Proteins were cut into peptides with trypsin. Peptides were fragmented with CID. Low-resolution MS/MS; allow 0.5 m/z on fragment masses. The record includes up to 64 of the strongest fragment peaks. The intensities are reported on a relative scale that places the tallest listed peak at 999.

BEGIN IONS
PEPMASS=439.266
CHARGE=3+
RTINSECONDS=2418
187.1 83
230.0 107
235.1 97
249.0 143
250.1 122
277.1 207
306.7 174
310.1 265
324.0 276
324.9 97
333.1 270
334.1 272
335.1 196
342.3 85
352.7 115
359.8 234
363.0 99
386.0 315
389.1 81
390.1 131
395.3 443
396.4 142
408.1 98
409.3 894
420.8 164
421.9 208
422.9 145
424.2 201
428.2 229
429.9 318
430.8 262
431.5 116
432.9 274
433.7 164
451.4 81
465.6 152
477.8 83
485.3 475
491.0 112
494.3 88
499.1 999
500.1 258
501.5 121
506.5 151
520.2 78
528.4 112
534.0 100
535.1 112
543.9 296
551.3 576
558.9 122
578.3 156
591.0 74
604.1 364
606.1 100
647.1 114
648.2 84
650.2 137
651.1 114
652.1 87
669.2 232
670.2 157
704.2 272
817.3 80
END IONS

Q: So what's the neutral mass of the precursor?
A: Using (m/z − 1.00728) × 3, the mass is 1314.776 Da.

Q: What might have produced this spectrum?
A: ITHVPVGILRPN, probability 0.99

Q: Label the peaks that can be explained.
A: y2 (230.0), y3 (386.0), y4 (499.1), y6 (669.2), y10++ (551.3), b6 (647.1), b7 (704.2), b7++ (352.7), b8 (817.3), b8++ (409.3), b9++ (465.6), b10++ (543.9), b11+++ (395.3), a5 (520.2), b6++ or a3 (324.0), y4 M+1 (500.1)

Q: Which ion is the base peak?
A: The ion y4 accounts for m/z 499.1: the last 4 residues (LRPN), charge 1+.

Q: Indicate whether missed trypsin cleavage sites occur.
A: The peptide contains none.

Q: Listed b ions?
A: b6, b7, b8, b9, b10 and b11.